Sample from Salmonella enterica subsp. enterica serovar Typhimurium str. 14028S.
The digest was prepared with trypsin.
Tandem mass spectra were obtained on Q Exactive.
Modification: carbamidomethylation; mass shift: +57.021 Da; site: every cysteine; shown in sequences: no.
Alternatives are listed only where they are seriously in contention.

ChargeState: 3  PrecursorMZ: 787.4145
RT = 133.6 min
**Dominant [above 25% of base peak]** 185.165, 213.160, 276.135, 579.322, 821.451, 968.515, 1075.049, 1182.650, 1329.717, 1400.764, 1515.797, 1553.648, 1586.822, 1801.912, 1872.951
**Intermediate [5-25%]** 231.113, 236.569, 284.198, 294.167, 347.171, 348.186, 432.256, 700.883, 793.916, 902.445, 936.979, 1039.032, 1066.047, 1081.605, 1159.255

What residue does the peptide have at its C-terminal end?
K (lysine).

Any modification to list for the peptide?
None to report.

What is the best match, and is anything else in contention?
VIAGFAGGTADAFTLFELFERK (confident, 99%)

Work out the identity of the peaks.
mz,ion
185.165,a2
213.160,b2
276.135,AGF internal
284.198,b3
347.171,AGFA internal
432.256,y3
579.322,y4
700.883,y11(2+)
793.916,y13(2+)
821.451,y6
936.979,y17(2+)
968.515,y7
1039.032,y19(2+)
1081.605,y8
1182.650,y9
1329.717,y10
1400.764,y11
1515.797,y12
1586.822,y13
1801.912,y16
1872.951,y17

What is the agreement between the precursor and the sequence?
The expected m/z is 787.4144, making the error +0.2 ppm.